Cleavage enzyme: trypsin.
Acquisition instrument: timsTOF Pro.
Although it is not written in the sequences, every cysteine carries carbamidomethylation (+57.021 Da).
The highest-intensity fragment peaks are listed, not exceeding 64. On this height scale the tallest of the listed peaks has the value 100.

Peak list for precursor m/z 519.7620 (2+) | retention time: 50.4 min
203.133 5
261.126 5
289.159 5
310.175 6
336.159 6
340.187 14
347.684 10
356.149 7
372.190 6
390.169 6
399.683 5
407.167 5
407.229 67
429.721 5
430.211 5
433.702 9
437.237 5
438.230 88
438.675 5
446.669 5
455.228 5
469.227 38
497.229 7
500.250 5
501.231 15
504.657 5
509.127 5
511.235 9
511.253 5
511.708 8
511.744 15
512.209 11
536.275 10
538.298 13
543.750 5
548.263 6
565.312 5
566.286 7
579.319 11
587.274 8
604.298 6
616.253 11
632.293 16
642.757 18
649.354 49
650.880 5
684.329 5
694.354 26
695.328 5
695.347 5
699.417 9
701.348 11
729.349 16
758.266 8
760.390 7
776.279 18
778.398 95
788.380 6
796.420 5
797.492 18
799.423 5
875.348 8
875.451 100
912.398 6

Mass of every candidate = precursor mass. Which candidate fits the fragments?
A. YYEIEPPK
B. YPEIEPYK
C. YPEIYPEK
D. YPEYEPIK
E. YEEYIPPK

Pick B, YPEIEPYK. The counts of b and y ions that match are 2 for A, 11 for B, 7 for C, 6 for D and 2 for E.

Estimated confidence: 99%
Explained peaks:
ion	m/z
b2	261.126
y2	310.175
int(PEI)	340.187
b3	390.169
y3	407.229
y7-NH3++	429.721
y7++	438.230
int(PEIE)	469.227
precursor-NH3++	511.253
y4	536.275
int(PEIEP)	566.286
a5	604.298
b5	632.293
y5	649.354
a6	701.348
b6	729.349
y6-H2O	760.390
y6	778.398
y7	875.451